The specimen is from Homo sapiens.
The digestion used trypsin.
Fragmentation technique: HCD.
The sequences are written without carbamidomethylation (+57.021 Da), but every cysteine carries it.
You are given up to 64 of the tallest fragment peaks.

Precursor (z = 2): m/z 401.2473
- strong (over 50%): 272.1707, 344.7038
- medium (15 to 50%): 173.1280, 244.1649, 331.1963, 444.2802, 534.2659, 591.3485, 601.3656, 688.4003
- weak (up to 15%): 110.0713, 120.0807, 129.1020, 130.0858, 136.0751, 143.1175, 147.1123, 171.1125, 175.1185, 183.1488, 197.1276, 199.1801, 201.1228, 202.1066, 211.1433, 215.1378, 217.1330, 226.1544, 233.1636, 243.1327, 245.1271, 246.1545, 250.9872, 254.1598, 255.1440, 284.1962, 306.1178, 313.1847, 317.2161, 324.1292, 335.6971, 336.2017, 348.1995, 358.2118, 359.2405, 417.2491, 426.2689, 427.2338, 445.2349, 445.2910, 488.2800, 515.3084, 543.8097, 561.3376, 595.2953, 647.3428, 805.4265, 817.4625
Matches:
#1 LPFISPK (70%)
#2 IPFISPK (30%)
Precursor neutral mass: 800.480 Da
Fragment ions, taking the likeliest candidate:
imm. F: 120.0807
y1-H2O: 129.1020
y1-NH3: 130.0858
y1: 147.1123
int IS-CO: 173.1280
a2: 183.1488
int IS: 201.1228
b2: 211.1433
int PF-CO: 217.1330
y2-H2O: 226.1544
y2: 244.1649
int PF: 245.1271
y3-H2O: 313.1847
y3: 331.1963
y6-H2O²⁺: 335.6971
y6²⁺: 344.7038
b3: 358.2118
y4-H2O: 426.2689
y4: 444.2802
y5: 591.3485
y6: 688.4003